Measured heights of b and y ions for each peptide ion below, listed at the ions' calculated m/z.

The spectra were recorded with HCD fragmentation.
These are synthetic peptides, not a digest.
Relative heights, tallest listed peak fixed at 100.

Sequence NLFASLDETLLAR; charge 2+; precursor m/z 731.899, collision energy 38
(175.1190, 100%) (y1)
(228.1343, 63%) (b2)
(375.2027, 34%) (b3)
(702.4145, 32%) (y6)
(817.4414, 35%) (y7)
(1017.5575, 68%) (y9)
(1088.5946, 77%) (y10)
(1235.6631, 51%) (y11)

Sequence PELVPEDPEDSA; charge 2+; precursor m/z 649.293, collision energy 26
(177.0870, 24%) (y2)
(227.1026, 32%) (b2)
(340.1867, 85%) (b3)
(439.2551, 98%) (b4)
(518.2093, 50%) (y5)
(780.3774, 43%) (b7)
(859.3316, 100%) (y8)
(1006.4728, 14%) (b9)
(1121.4998, 27%) (b10)

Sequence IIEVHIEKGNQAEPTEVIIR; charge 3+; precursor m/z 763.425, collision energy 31
(175.1190, 9%) (y1)
(227.1754, 25%) (b2)
(288.2030, 3%) (y2)
(356.2180, 26%) (b3)
(401.2871, 5%) (y3)
(414.2529, 16%) (y7^2+)
(455.2864, 3%) (b4)
(500.3555, 9%) (y4)
(567.3193, 3%) (b10^2+)
(592.3453, 8%) (b5)
(629.3981, 7%) (y5)
(631.3486, 5%) (b11^2+)
(666.8671, 4%) (b12^2+)
(705.4294, 7%) (b6)
(727.9017, 7%) (y13^2+)
(730.4457, 8%) (y6)
(731.3884, 7%) (b13^2+)
(792.4230, 8%) (y14^2+)
(827.4985, 100%) (y7)
(834.4720, 7%) (b7)
(848.9650, 13%) (y15^2+)
(894.9600, 1%) (b16^2+)
(917.4945, 27%) (y16^2+)
(956.5411, 20%) (y8)
(967.0287, 7%) (y17^2+)
(1027.5782, 17%) (y9)
(1031.5500, 15%) (y18^2+)
(1088.0920, 1%) (y19^2+)
(1133.6313, 2%) (b10)
(1155.6368, 2%) (y10)
(1269.6797, 1%) (y11)
(1326.7012, 7%) (y12)
(1332.7271, 2%) (b12)
(1454.7961, 1%) (y13)
(1461.7697, 2%) (b13)
(1583.8387, 1%) (y14)

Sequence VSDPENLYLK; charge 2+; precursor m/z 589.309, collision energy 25
(147.1128, 7%) (y1)
(187.1077, 31%) (b2)
(260.1969, 5%) (y2)
(302.1347, 22%) (b3)
(399.1874, 1%) (b4)
(423.2602, 7%) (y3)
(438.7449, 61%) (y7^2+)
(496.2584, 40%) (y8^2+)
(528.2300, 1%) (b5)
(536.3442, 3%) (y4)
(539.7744, 3%) (y9^2+)
(642.2729, 1%) (b6)
(650.3872, 6%) (y5)
(755.3570, 2%) (b7)
(779.4298, 6%) (y6)
(876.4825, 100%) (y7)
(918.4203, 2%) (b8)
(991.5095, 57%) (y8)
(1031.5044, 2%) (b9)
(1078.5415, 46%) (y9)

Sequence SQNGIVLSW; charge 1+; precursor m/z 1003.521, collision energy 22
(205.0972, 1%) (y1)
(216.0979, 3%) (b2)
(292.1292, 6%) (y2)
(330.1408, 1%) (b3)
(387.1623, 8%) (b4)
(405.2133, 2%) (y3)
(500.2463, 47%) (b5)
(504.2816, 18%) (y4)
(599.3148, 74%) (b6)
(617.3657, 3%) (y5)
(674.3872, 5%) (y6)
(712.3988, 100%) (b7)
(788.4301, 15%) (y7)
(799.4308, 84%) (b8)

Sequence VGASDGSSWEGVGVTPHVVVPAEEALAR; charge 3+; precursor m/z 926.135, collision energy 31
(157.0972, 14%) (b2)
(175.1190, 13%) (y1)
(228.1343, 8%) (b3)
(246.1561, 2%) (y2)
(315.1663, 16%) (b4)
(428.7298, 3%) (y8^2+)
(430.2773, 10%) (y4)
(487.2147, 2%) (b6)
(559.3198, 6%) (y5)
(574.2467, 3%) (b7)
(645.8619, 21%) (y12^2+)
(661.2787, 3%) (b8)
(694.3882, 27%) (y13^2+)
(744.9121, 16%) (y14^2+)
(759.3995, 3%) (y7)
(822.9570, 47%) (y16^2+)
(856.4523, 100%) (y8)
(872.4912, 8%) (y17^2+)
(901.0020, 52%) (y18^2+)
(955.5208, 35%) (y9)
(965.5233, 31%) (y19^2+)
(976.4007, 2%) (b10)
(1054.5891, 54%) (y10)
(1058.5629, 34%) (y20^2+)
(1102.0790, 25%) (y21^2+)
(1145.5950, 5%) (y22^2+)
(1153.6576, 26%) (y11)
(1174.1057, 9%) (y23^2+)
(1231.6191, 25%) (y24^2+)
(1290.7164, 6%) (y12)
(1387.7692, 46%) (y13)
(1488.8169, 13%) (y14)
(1644.9067, 8%) (y16)

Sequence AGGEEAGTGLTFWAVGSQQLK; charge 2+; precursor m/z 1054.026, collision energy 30
(129.0659, 4%) (b2)
(147.1128, 7%) (y1)
(186.0873, 8%) (b3)
(260.1969, 10%) (y2)
(315.1299, 23%) (b4)
(388.2554, 11%) (y3)
(444.1725, 21%) (b5)
(515.2096, 16%) (b6)
(516.3140, 12%) (y4)
(572.2311, 8%) (b7)
(603.3461, 21%) (y5)
(660.3675, 100%) (y6)
(673.2787, 9%) (b8)
(759.4359, 55%) (y7)
(830.4730, 76%) (y8)
(843.3843, 12%) (b10)
(1016.5524, 63%) (y9)
(1091.5004, 8%) (b12)
(1163.6207, 43%) (y10)
(1264.6685, 60%) (y11)
(1377.7526, 22%) (y12)
(1434.7739, 52%) (y13)
(1535.8217, 21%) (y14)
(1592.8431, 43%) (y15)
(1663.8802, 18%) (y16)

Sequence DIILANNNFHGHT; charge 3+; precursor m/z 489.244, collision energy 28
(120.0655, 23%) (y1)
(229.1183, 82%) (b2)
(257.1244, 5%) (y2)
(314.1459, 12%) (y3)
(342.2024, 23%) (b3)
(413.6832, 4%) (y7^2+)
(451.2048, 13%) (y4)
(455.2864, 3%) (b4)
(470.7047, 30%) (y8^2+)
(506.2232, 100%) (y9^2+)
(562.7653, 85%) (y10^2+)
(598.2732, 9%) (y5)
(619.3073, 56%) (y11^2+)
(712.3162, 7%) (y6)
(826.3591, 13%) (y7)
(940.4020, 17%) (y8)
(1011.4391, 28%) (y9)

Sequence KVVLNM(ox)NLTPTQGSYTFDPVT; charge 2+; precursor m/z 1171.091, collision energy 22
(316.1867, 100%) (y3)
(327.2391, 6%) (b3)
(431.2137, 35%) (y4)
(440.3231, 8%) (b4)
(578.2820, 9%) (y5)
(679.3297, 16%) (y6)
(815.4444, 4%) (b7)
(831.9296, 5%) (b15^2+)
(842.3931, 7%) (y7)
(882.4535, 11%) (b16^2+)
(928.5284, 32%) (b8)
(955.9877, 10%) (b17^2+)
(986.4465, 11%) (y9)
(1013.5012, 61%) (b18^2+)
(1029.5762, 95%) (b9)
(1062.0275, 11%) (b19^2+)
(1111.5618, 50%) (b20^2+)
(1312.6056, 36%) (y12)
(1355.7351, 9%) (b12)